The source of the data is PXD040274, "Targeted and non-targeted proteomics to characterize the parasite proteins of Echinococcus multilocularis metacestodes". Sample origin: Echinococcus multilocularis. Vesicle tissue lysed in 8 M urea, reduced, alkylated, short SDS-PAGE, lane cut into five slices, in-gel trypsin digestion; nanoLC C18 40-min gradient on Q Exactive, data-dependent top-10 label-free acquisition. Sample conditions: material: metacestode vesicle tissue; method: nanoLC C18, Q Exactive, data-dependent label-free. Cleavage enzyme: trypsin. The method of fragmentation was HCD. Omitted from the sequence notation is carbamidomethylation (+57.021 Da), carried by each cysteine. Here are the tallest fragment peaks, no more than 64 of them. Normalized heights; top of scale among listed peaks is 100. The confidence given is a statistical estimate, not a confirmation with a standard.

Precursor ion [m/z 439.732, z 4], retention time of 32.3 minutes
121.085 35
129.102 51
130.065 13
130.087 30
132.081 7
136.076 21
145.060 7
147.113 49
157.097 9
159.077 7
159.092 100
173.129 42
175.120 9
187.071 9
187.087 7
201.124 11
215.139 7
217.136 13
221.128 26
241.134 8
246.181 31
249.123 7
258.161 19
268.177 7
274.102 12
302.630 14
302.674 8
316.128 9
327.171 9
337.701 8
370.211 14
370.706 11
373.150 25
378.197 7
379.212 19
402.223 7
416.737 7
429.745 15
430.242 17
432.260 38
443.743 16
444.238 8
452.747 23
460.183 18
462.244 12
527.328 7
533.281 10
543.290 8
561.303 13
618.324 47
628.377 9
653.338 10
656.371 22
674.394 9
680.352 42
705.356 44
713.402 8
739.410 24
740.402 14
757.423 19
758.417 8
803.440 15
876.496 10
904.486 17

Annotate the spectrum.
147.11 y(1), 246.18 y(2), 432.26 y(3), 561.30 y(4), 618.32 y(5), 705.36 y(6), 527.33 b(4), 656.37 b(5), 757.42 b(6), 379.21 b(6)^2+, 904.49 b(7), 452.75 b(7)^2+, 129.10 y(1)-H2O, 130.09 y(1)-NH3, 543.29 y(4)-H2O, 268.18 b(2)-NH3, 739.41 b(6)-H2O, 370.21 b(6)-H2O^2+, 443.74 b(7)-H2O^2+, 444.24 b(7)-NH3^2+, 628.38 a(5), 876.50 a(7), 145.06 internal SG, 159.08 internal GE-CO, 187.07 internal GE, 221.13 internal TF-CO, 249.12 internal TF, 274.10 internal SGE, 316.13 internal EW, 373.15 internal GEW, 460.18 internal SGEW, 159.09 imm W

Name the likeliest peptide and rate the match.
KRLEETFFSGEWVK (0.99)

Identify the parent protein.
Calpain (EmuJ_000719700, A0A068YBR8), residues 406 to 419.

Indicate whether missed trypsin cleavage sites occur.
Missed cleavage count: 2; located after K1 and R2.